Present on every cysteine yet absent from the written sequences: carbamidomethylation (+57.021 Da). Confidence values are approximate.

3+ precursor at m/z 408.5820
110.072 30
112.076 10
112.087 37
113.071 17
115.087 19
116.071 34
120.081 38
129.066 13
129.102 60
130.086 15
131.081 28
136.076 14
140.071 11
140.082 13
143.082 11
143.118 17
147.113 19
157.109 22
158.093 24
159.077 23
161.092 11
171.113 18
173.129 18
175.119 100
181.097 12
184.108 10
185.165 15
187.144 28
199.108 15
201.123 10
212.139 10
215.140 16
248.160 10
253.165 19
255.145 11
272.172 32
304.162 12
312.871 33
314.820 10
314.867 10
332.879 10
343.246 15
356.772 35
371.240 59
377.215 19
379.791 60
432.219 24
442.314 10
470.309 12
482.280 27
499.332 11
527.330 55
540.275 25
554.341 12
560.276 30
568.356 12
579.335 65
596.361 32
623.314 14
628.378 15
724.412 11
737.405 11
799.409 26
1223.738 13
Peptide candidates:
  RTIVGTPARPR | confident
Chemical formula: C52H94N20O14
Theoretical neutral mass: 1222.7258 Da
Matched intensity: 38%
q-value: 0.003
Organism: Synechococcus elongatus
Residues the ladder does not order: R1-I3, P7-R9
Fragment assignments:
175.119	y(1)
579.335	y(5)-NH3
371.240	b(3)
527.330	b(5)
112.087	immonium R-NH3
272.172	y(2)
596.361	y(5)
482.280	y(4)-NH3
158.093	y(1)-NH3
157.109	y(1)-H2O
343.246	a(3)
628.378	b(6)
1223.738	precursor
470.309	b(4)
737.405	y(7)-NH3
499.332	a(5)
255.145	y(2)-NH3
442.314	a(4)

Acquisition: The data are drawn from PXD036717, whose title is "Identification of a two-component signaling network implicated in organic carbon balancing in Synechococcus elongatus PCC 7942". Species: Synechococcus elongatus PCC 7942 = FACHB-805. The sample: strain: PCC 7942; material: cells; genotype: sucrose export strain (CscB-SPS); extract: streptavidin-enriched biotinylated proteins; comparison: ManS-APEX2 bait versus parent strain without fusion. The enzyme used for digestion was trypsin. The data come from Q Exactive. The software merged each recognised isotope cluster into one peak at charge 1.